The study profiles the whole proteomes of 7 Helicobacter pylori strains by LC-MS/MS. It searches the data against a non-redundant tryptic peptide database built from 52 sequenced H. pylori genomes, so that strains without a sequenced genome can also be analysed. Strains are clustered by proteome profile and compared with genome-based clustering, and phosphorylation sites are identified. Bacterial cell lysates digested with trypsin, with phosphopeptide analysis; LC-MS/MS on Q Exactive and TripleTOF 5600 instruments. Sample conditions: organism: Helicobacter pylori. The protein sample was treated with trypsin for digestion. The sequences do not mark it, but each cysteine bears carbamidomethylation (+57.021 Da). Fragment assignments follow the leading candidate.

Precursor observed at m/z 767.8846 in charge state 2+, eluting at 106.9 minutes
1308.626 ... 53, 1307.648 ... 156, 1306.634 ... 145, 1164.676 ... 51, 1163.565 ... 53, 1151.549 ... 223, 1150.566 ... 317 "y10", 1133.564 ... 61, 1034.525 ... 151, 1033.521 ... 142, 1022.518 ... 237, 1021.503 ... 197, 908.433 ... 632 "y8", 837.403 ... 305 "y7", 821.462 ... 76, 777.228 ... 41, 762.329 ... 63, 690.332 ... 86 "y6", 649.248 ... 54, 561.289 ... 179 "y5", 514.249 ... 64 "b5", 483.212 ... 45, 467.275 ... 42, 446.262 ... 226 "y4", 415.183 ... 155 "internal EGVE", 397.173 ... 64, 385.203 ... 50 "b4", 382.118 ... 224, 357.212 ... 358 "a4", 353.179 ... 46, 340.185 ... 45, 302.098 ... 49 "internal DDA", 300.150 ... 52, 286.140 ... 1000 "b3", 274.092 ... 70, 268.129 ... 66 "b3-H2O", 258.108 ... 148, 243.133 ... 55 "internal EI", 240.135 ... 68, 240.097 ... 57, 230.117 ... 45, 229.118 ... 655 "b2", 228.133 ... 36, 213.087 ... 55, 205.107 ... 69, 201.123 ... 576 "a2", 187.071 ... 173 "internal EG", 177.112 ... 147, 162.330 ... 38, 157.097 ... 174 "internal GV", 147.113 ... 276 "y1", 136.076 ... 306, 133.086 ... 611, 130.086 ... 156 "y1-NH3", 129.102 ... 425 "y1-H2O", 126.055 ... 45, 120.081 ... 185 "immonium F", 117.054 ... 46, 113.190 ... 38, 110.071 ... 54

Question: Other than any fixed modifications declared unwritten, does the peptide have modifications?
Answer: Nope.

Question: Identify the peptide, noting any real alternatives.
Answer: VEGVEIAFEDDAIK (almost certain)

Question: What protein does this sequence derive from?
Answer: ATP-dependent protease ATPase subunit HslU (hslU, O25254, Helicobacter pylori), residues 361 to 374.